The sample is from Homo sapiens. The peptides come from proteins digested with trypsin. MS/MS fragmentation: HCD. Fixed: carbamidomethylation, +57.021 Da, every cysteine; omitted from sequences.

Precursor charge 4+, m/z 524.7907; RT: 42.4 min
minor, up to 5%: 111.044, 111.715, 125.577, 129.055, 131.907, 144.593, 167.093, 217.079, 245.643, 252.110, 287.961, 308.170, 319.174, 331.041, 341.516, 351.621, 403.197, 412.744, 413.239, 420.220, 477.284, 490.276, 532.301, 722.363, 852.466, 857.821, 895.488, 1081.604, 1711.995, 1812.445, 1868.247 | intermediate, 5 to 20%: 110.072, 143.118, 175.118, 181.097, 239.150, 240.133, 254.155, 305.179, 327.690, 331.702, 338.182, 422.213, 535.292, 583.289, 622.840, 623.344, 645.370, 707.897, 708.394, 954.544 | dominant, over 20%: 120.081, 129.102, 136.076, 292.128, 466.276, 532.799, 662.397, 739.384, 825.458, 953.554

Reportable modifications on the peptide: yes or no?
Nope.

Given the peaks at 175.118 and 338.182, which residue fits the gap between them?
With a residue mass of 163.063, tyrosine (Y) matches the gap of 163.064.

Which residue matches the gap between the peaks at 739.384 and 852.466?
The gap comes to 113.082. The residue that fits is leucine or isoleucine (L/I), residue mass 113.084.

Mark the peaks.
  175.118 y1 +R
  338.182 y2 +Y
  466.276 y3 +K
  662.397 y5 +PV
  331.702 y5^2
  825.458 y6 +Y
  413.239 y6^2
  953.554 y7 +K
  477.284 y7^2
  1081.604 y8 +Q
  622.840 y9^2 +Y
  707.897 y11^2 +GI
  308.170 b3 +LGH
  422.213 b4 +N
  535.292 b5 +L
  739.384 b7 +FG
  852.466 b8 +I
  645.370 y5-NH3
  532.799 y8-NH3^2
  722.363 b7-NH3
  143.118 a2
  252.110 int(HN)
  292.128 int(YQ)
  420.220 int(YQK)
  583.289 int(YQKY)
  110.072 imm H
  120.081 imm F
  136.076 imm Y
  623.344 y9^2 13C
  708.394 y11^2 13C

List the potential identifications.
- LGHNLFGIYQKYPVKYR: 99%

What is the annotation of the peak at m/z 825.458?
m/z 825.458 represents y6, namely the last 6 residues (YPVKYR), charge 1+.

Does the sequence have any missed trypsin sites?
Uncut after K11 and K15; total 2.

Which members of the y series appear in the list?
y1, y2, y3, y5, y6, y7, y8, y9 and y11.

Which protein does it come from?
Intelectin-2 (ITLN2, Q8WWU7), residues 191 to 207.